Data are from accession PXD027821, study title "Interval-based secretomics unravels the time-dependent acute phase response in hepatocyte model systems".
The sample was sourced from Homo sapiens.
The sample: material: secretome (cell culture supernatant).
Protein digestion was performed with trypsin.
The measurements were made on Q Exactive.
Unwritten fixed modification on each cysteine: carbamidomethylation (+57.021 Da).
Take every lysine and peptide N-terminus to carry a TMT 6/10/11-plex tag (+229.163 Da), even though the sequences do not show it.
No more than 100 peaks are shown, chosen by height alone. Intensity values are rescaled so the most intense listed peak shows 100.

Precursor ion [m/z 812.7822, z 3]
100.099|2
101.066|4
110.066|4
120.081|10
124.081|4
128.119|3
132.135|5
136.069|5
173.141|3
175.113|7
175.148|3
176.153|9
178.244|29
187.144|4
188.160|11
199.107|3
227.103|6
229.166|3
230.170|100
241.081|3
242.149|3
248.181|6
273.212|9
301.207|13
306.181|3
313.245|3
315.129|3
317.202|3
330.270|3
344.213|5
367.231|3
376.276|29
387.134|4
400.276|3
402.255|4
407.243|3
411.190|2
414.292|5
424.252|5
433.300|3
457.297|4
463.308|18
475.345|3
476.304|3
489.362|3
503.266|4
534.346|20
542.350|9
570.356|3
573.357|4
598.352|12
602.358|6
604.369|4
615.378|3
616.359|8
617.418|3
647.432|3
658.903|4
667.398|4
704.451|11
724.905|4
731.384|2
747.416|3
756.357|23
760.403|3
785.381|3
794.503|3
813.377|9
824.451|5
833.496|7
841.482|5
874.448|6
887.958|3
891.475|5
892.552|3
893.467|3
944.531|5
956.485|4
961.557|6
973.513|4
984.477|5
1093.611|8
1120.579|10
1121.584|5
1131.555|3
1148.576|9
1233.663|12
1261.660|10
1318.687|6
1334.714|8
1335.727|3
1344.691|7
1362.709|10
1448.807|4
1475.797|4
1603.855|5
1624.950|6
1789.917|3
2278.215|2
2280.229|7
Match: ATGRPECFLTIQEGLASK - 0.99
Modifications: only the fixed ones
Calculated mass: 2435.3248 Da
Precursor error: -0.0 ppm
Bonds covered: 14 of 17
Annotation: cleaved tag 230.170, y(1) 376.276, y(3) 534.346, y(2) 463.308, b(1) 301.207, a(9) 1233.663, b(4)-NH3 598.352, y(5) 704.451, a(8) 1120.579, b(9) 1261.660, b(10) 1362.709, immonium F 120.081, b(8) 1148.576, a(1) 273.212, a(10) 1334.714, y(6) 833.496, b(10)-H2O 1344.691, y(7) 961.557, y(7)-NH3 944.531, b(12) 1603.855, y(5)-NH3 2+ 344.213, b(6)-NH3 824.451, a(8) M+1 1121.584, b(7)-NH3 984.477, b(6) 841.482, b(11) 1475.797, internal PEC 387.134, b(2) 402.255, b(8)-NH3 1131.555, b(14) 1789.917, internal QEG 315.129, b(4) 615.378, internal GLA 242.149, y(4) 647.432, a(10) M+1 1335.727